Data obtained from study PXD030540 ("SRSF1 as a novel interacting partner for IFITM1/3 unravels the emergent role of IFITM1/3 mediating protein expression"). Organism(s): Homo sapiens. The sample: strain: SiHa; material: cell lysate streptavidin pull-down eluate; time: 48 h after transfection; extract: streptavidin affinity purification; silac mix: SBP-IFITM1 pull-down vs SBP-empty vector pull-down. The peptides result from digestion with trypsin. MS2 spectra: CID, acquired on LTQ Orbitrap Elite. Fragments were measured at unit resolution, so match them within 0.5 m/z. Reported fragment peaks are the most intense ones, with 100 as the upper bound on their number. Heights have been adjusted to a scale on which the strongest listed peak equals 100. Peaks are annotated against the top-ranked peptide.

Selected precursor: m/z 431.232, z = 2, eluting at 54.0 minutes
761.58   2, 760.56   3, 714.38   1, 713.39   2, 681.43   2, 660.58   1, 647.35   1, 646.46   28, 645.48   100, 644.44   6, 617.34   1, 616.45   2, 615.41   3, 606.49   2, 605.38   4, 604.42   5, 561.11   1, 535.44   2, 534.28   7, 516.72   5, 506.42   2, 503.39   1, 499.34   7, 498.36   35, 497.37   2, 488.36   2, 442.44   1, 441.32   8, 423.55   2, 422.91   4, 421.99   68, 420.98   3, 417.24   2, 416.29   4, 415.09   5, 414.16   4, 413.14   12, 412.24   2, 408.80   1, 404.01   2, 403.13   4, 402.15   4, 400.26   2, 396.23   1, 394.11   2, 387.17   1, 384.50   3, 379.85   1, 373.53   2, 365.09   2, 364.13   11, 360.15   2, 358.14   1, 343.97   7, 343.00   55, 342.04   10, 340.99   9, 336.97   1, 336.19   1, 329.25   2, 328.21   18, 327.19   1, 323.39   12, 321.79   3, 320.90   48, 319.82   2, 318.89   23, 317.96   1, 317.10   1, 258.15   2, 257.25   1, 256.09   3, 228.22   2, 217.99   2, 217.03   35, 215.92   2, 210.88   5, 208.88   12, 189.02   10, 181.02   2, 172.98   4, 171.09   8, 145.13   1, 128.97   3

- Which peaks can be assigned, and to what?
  [(328.21, "y_2 +FR[Label:13C(6)]"), (441.32, "y_3 +I"), (498.36, "y_4 +G"), (645.48, "y_5 +F"), (323.39, "y_5++"), (760.56, "y_6 +D"), (217.03, "b_2 +TD"), (364.13, "b_3 +F"), (534.28, "b_5 +GI"), (403.13, "b_4-H2O"), (189.02, "a_2"), (421.99, "precursor-H2O++"), (365.09, "b_3 13C"), (442.44, "y_3 13C"), (499.34, "y_4 13C"), (535.44, "b_5 13C"), (646.46, "y_5 13C"), (761.58, "y_6 13C")]

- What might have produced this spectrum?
  TDFGIFR[Label:13C(6)]
Posterior probability: 0.99